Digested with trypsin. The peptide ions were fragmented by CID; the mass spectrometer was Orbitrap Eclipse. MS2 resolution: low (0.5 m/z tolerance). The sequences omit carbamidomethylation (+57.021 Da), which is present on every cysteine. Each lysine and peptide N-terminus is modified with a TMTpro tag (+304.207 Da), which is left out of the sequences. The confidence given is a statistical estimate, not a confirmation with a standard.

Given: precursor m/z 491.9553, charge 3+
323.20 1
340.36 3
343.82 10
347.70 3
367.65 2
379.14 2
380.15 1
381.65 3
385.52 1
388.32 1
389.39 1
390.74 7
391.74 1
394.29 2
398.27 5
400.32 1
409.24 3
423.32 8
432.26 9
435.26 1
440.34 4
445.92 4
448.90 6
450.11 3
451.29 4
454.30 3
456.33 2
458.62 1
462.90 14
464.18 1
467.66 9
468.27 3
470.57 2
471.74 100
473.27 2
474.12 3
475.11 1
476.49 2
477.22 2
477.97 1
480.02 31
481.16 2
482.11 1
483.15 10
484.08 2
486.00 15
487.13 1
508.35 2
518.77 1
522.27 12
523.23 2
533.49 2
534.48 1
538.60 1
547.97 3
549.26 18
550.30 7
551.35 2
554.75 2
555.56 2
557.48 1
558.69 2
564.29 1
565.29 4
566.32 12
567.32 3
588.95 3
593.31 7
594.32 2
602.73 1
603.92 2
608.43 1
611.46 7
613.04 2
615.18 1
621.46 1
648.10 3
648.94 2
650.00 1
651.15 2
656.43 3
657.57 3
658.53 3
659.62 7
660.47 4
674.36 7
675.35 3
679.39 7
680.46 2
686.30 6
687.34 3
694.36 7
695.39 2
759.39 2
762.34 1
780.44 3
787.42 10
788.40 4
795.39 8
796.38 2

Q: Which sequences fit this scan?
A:
1. NFLTTAIRPH - 0.99

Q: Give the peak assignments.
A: 409.24: y(3), 432.26: b(5)-H2O^2+, 467.66: b(6)-H2O^2+, 486.00: parent-H2O^3+, 522.27: y(4), 523.23: y(4) iso1, 549.26: b(2)-NH3, 550.30: b(2)-NH3 iso1, 566.32: b(2), 567.32: b(2) iso1, 593.31: y(5), 594.32: y(5) iso1, 679.39: b(3), 680.46: b(3) iso1, 694.36: y(6), 695.39: y(6) iso1, 780.44: b(4), 795.39: y(7), 796.38: y(7) iso1

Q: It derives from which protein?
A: Sterol-4-alpha-carboxylate 3-dehydrogenase, decarboxylating (NSDHL, Q15738), residues 192 to 201.

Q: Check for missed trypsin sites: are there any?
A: No missed sites.

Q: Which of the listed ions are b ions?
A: b2, b3 and b4.

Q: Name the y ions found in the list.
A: y3, y4, y5, y6 and y7.